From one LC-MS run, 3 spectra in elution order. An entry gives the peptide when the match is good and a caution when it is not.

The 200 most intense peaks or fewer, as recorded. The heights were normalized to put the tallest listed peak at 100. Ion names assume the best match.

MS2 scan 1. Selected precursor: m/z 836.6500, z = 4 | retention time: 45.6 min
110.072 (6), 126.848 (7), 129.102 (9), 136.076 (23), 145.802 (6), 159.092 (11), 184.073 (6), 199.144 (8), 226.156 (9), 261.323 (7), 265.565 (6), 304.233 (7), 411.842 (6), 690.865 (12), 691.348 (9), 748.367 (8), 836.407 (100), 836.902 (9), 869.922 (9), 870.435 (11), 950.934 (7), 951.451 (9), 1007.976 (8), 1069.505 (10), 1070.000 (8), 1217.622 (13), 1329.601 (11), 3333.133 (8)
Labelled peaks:
y(7) 870.435
y(10) +PIH 1217.622
y(11)++ +Y 690.865
y(12)++ +D 748.367
y(14)++ +N[Deamidated]Q 869.922
y(15)++ +Y 951.451
y(16)++ +L 1007.976
b(12) 1329.601
y(1)-H2O 129.102
internal-PK 226.156
imm(H) 110.072
imm(Y) 136.076
imm(W) 159.092
Peptide: WTTAPKPTMADELYN[Deamidated]QDYPIHSVEDRHK
Estimated probability: 50%
Other contenders: WTTAPKPTMADELYNQ[Deamidated]DYPIHSVEDRHK (prob. 25%)
Same sequence; the site is what is uncertain.

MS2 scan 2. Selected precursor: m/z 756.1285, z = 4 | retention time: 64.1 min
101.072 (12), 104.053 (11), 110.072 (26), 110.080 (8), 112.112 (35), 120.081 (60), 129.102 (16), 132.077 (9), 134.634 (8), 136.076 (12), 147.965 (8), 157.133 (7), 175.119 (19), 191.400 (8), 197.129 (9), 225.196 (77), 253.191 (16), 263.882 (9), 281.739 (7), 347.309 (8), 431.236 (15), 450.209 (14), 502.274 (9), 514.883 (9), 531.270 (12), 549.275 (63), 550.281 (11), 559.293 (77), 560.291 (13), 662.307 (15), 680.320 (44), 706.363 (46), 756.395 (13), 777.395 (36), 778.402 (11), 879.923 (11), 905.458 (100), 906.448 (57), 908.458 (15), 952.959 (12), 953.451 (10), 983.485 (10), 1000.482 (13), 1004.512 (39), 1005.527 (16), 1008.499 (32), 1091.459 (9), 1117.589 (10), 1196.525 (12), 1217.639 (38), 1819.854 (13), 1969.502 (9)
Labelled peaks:
y(1) +R 175.119
y(4) +AGQ 431.236
y(5) +A 502.274
y(6) +G 559.293
y(7) +F 706.363
y(8) +A 777.395
y(10) +GA 905.458
y(11) +V 1004.512
b(4) 450.209
b(5) +V 549.275
b(6) +M 680.320
b(17)++ 952.959
b(5)-H2O 531.270
b(6)-H2O 662.307
b(16)-H2O++ 879.923
b(18)-H2O++ 1000.482
imm(Q) 101.072
imm(M) 104.053
imm(H) 110.072
imm(F) 120.081
b(5) isotope 550.281
y(6) isotope 560.291
y(8) isotope 778.402
Peptide: [Acetyl]-NHGVVMPDANKENTLNQLVGAAFGAAGQR
Estimated probability: 40%

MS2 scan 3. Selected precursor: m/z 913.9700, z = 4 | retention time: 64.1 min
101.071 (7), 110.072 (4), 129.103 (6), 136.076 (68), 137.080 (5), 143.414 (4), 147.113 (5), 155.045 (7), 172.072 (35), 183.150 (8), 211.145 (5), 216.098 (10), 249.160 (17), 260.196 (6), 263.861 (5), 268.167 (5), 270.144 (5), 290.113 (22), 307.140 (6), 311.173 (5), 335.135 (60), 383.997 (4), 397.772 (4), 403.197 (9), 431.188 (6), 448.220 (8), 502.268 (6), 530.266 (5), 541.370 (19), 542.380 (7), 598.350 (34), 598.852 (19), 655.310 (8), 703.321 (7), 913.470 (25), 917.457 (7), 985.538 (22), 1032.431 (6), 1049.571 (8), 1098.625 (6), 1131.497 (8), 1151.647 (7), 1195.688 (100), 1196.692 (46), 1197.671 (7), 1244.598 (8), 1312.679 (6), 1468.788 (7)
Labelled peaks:
y(1) +K 147.113
y(2) +L 260.196
y(5) +PAL 541.370
y(9) 985.538
y(10) +I 1098.625
y(11) +P 1195.688
y(11)++ 598.350
y(14) +SSV 1468.788
b(2) +GN 172.072
b(3) +Y 335.135
b(4) +L 448.220
y(1)-H2O 129.103
b(2)-NH3 155.045
b(4)-NH3 431.188
b(5)-NH3 530.266
a(3) 307.140
precursor++++ 913.470
internal-PI-CO 183.150
internal-PI 211.145
internal-SQ 216.098
internal-PIG 268.167
imm(Q) 101.071
imm(H) 110.072
imm(Y) 136.076
imm(Y) isotope 137.080
y(11)++ isotope 598.852
y(11) isotope 1196.692
Peptide: GNYLVDVDGNRM[Oxidation]LDLYSQISSVPIGYSHPALLK via the M+2 peak
Estimated probability: 70%
Other contenders: GNYLVDVDGN[Deamidated]RM[Oxidation]LDLYSQISSVPIGYSHPALLK via the M+1 peak (prob. 15%)
Deamidation and a 13C precursor both add about 1 Da.

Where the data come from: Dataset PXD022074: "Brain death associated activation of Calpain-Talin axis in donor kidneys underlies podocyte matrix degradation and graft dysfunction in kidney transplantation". Sampled organism(s): Homo sapiens. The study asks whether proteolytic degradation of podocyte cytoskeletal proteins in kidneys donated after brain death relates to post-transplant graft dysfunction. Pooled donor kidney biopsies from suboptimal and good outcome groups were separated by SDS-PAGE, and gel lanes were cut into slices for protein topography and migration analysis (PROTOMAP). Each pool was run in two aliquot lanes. The proteins had been digested by trypsin. Mass spectrometer used: Q Exactive HF.